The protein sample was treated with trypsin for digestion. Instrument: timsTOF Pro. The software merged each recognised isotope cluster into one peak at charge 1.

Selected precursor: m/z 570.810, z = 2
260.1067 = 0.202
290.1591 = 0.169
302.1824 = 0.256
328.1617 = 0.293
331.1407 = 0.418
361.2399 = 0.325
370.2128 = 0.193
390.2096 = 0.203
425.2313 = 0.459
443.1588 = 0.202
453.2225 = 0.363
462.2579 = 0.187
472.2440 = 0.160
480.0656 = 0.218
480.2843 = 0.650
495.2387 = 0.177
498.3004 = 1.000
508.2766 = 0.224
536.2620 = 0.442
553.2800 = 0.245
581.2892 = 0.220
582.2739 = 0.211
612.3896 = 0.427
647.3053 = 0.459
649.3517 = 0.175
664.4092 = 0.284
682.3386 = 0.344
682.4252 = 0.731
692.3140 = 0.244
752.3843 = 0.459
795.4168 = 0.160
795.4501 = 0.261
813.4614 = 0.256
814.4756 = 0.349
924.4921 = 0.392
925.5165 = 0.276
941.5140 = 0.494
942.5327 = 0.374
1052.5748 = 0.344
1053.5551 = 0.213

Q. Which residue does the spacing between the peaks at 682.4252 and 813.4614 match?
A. The separation is 131.0362, consistent with methionine (M) at residue mass 131.0405.

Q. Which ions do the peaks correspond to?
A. b3 = 328.1617; QMA internal = 331.1407; y3 = 361.2399; MALH internal = 453.2225; y8-H2O++ = 462.2579; y4-H2O = 480.2843; y4 = 498.3004; y6-H2O = 664.4092; y6 = 682.4252; y7-H2O = 795.4501; y7 = 813.4614; y8-NH3 = 924.4921; y8 = 941.5140; y9-NH3 = 1052.5748

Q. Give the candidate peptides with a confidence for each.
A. {"AQQMALHTLK": "99%"}

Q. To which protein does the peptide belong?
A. Spermatogenesis-associated protein 20 (Spata20, Q80YT5), residues 297 to 306.